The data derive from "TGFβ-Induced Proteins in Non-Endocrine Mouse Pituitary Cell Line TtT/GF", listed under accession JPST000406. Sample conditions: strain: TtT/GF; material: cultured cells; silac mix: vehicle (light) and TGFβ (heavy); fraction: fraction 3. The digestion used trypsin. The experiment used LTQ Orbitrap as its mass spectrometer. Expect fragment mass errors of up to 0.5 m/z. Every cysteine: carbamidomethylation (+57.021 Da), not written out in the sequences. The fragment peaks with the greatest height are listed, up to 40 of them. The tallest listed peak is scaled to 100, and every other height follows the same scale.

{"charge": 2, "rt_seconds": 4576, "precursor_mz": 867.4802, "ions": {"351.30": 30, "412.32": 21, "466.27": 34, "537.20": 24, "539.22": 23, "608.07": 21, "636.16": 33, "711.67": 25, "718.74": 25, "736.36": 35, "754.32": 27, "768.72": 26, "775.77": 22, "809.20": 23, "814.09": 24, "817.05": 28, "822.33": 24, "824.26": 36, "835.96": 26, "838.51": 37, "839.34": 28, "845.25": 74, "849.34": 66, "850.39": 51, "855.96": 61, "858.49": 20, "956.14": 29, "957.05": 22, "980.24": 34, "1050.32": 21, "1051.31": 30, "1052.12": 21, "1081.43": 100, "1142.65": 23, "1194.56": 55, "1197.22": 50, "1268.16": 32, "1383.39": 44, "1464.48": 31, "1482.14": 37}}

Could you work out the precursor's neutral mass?
Result 1732.946 Da; calc: (m/z − 1.00728) × 2.

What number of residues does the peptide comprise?
Its length is 16 residues.

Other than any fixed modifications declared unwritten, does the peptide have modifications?
Yes. Modification list: a heavy SILAC label on R16.

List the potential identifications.
1. NALLQLTDSQIADVAR[+6.0201] (prob. 0.99)

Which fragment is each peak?
351.30 -> y3; 412.32 -> b4; 466.27 -> y4; 537.20 -> y5; 636.16 -> b6-NH3; 718.74 -> y13(2+); 736.36 -> b7-H2O; 754.32 -> b7; 858.49 -> parent-H2O(2+); 956.14 -> b9; 957.05 -> b9 iso1; 980.24 -> y9; 1081.43 -> y10; 1194.56 -> y11; 1383.39 -> b13

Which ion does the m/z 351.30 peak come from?
m/z 351.30: y3, the last 3 residues (VAR), charge 1+.

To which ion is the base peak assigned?
mz=1081.43; ion=y10; description=the last 10 residues (TDSQIADVAR), charge 1+

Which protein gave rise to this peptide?
U5 small nuclear ribonucleoprotein 200 kDa helicase (Snrnp200, Q6P4T2), residues 1994 to 2009.

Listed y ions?
y3, y4, y5, y9, y10, y11 and y13.